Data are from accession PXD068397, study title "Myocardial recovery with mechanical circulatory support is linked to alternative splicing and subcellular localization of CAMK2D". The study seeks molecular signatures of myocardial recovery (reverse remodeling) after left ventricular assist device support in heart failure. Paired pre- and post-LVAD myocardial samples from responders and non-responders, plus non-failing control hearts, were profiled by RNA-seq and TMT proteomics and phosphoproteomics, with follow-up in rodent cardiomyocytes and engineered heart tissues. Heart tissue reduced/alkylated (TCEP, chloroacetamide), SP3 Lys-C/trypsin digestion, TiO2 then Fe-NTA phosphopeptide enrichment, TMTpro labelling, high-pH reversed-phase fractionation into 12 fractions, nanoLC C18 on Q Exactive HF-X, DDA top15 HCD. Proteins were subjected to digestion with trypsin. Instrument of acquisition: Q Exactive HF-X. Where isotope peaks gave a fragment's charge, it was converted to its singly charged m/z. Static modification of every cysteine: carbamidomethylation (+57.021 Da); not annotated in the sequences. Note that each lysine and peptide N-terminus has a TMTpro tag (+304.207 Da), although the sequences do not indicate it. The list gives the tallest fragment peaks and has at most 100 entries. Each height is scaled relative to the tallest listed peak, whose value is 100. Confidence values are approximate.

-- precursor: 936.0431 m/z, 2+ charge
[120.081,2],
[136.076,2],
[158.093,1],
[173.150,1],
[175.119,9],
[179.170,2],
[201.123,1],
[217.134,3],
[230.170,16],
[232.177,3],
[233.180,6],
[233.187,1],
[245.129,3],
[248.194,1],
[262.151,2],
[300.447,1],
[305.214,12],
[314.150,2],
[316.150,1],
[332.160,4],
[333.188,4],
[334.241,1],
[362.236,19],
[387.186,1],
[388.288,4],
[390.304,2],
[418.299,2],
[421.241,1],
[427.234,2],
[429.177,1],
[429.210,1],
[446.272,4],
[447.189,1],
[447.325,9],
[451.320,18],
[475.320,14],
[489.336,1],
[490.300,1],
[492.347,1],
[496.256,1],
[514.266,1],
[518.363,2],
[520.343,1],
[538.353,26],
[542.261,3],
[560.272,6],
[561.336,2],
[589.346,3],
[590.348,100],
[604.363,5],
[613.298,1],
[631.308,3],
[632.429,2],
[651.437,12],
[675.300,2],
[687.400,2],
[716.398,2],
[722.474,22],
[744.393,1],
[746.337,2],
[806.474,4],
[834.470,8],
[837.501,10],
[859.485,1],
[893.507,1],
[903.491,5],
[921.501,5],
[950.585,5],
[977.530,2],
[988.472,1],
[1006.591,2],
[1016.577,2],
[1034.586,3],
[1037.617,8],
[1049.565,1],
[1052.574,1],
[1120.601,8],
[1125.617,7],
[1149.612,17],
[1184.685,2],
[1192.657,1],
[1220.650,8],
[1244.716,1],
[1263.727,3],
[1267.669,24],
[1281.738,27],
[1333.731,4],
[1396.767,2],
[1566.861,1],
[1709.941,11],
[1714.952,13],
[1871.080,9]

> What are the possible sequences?
GIDPFSLDALSK (confidence 99%)

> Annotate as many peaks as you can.
  451.320 y1
  538.353 y2
  651.437 y3
  722.474 y4
  837.501 y5
  950.585 y6
  1037.617 y7
  1184.685 y8
  1281.738 y9
  1396.767 y10
  362.236 b1
  475.320 b2
  590.348 b3
  687.400 b4
  834.470 b5
  921.501 b6
  1034.586 b7
  1149.612 b8
  1220.650 b9
  1333.731 b10
  520.343 y2-H2O
  1263.727 y9-H2O
  903.491 b6-H2O
  1016.577 b7-H2O
  334.241 a1
  447.325 a2
  806.474 a5
  893.507 a6
  1006.591 a7
  1192.657 a9
  1871.080 precursor
  201.123 int. SL
  217.134 int. PF-CO
  245.129 int. PF
  314.150 int. PFS-H2O
  316.150 int. SLD
  332.160 int. PFS
  387.186 int. SLDA
  447.189 int. DPFS
  560.272 int. PFSLD
  631.308 int. PFSLDA
  120.081 Imm-F
  305.214 tag ion